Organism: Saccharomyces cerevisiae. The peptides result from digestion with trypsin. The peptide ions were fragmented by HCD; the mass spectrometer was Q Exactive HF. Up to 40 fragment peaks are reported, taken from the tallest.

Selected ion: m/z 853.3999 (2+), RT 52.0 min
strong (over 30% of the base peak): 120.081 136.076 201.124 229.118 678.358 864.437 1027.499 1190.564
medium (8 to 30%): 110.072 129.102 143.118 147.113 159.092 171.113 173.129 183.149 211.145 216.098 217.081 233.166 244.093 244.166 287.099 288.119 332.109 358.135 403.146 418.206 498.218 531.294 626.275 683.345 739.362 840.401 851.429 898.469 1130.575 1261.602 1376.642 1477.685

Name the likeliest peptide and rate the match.
IDTDAYYWFIDQR (confidence 99%)

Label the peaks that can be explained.
418.21 y3, 531.29 y4, 678.36 y5, 864.44 y6, 1027.50 y7, 1190.56 y8, 1261.60 y9, 1376.64 y10, 1477.69 y11, 229.12 b2, 498.22 b5-H2O, 201.12 a2, 216.10 internal DQ-CO, 217.08 internal DT, 244.09 internal DQ, 288.12 internal TDA, 332.11 internal DTD, 403.15 internal DTDA, 120.08 immonium F, 136.08 immonium Y, 159.09 immonium W

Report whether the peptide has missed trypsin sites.
Zero missed sites.

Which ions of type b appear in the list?
b2.